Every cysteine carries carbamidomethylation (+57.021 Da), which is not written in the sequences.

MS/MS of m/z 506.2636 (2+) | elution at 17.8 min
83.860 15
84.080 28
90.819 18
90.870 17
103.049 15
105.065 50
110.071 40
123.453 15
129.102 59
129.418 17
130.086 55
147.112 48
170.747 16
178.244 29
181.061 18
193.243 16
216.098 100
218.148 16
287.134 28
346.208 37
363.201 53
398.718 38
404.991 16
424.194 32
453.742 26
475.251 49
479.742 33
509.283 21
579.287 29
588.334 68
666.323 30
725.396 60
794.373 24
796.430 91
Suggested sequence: SQAHIEAGAK
Conf.: near certain
PTMs: none
Precursor error: -1.8 ppm
Intensity explained: 73%
Bonds covered: 7 of 9
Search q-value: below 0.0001
Measured neutral mass: 1010.513 Da
Annotation:
mz,ion
147.11,y1
218.15,y2
346.21,y4
475.25,y5
588.33,y6
725.40,y7
363.20,y7++
796.43,y8
398.72,y8++
216.10,b2
287.13,b3
424.19,b4
666.32,b6
794.37,b8
129.10,y1-H2O
130.09,y1-NH3
453.74,y9-H2O++
84.08,imm. K-NH3
110.07,imm. H

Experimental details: Organism of origin: Prevotella intermedia ATCC 25611 = DSM 20706. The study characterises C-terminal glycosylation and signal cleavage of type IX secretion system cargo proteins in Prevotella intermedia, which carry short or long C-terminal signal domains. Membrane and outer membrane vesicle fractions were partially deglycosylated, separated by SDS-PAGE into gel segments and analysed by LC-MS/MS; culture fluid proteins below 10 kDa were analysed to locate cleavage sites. The sample: strain: ATCC 25611; medium: brain-heart infusion and tryptic soy broth with hemin, vitamin K and cysteine; time: 24 h growth. Digestion of the proteins employed trypsin. Analysis was carried out on Orbitrap Fusion Lumos.